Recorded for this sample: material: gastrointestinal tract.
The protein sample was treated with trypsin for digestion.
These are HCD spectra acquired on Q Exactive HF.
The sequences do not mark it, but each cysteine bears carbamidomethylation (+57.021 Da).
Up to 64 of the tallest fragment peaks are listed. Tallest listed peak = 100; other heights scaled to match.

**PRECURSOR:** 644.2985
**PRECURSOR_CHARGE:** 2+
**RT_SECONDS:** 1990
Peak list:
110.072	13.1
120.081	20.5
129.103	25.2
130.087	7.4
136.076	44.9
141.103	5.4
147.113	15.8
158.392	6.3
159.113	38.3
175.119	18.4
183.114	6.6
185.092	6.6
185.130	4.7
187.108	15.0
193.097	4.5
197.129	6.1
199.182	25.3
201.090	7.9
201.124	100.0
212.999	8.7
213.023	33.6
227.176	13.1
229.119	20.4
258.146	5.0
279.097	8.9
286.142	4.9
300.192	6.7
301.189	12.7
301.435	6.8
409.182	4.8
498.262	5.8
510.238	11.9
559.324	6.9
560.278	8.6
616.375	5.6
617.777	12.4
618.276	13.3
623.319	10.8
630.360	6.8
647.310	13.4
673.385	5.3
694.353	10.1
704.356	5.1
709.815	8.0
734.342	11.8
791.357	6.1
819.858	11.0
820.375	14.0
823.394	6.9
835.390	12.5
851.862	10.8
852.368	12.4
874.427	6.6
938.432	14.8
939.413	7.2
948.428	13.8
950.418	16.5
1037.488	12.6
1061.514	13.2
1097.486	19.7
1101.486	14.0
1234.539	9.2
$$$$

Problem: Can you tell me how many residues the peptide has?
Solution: The peptide has 11 residues.

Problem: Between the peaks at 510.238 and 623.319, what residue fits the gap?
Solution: Peak-to-peak difference 113.081; matches leucine or isoleucine (L/I), residue mass 113.084.

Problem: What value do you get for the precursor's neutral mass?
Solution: The m/z less the proton mass (1.00728), all multiplied by 2, is 1286.582 Da.

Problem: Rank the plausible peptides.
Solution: SVYDEALTSM[+15.9949]R 99%

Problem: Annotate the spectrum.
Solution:
| m/z | ion |
|---|---|
| 136.076 | immonium Y |
| 159.113 | a2 |
| 175.119 | y1 |
| 187.108 | b2 |
| 409.182 | y3 |
| 510.238 | y4 |
| 559.324 | y5-64 |
| 623.319 | y5 |
| 630.360 | y6-64 |
| 694.353 | y6 |
| 823.394 | y7 |
| 874.427 | y8-64 |
| 938.432 | y8 |
| 948.428 | b9-18 |
| 1037.488 | y9-64 |
| 1101.486 | y9 |

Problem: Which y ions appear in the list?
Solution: y1, y3, y4, y5, y6, y7, y8 and y9.

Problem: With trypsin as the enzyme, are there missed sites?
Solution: None were missed.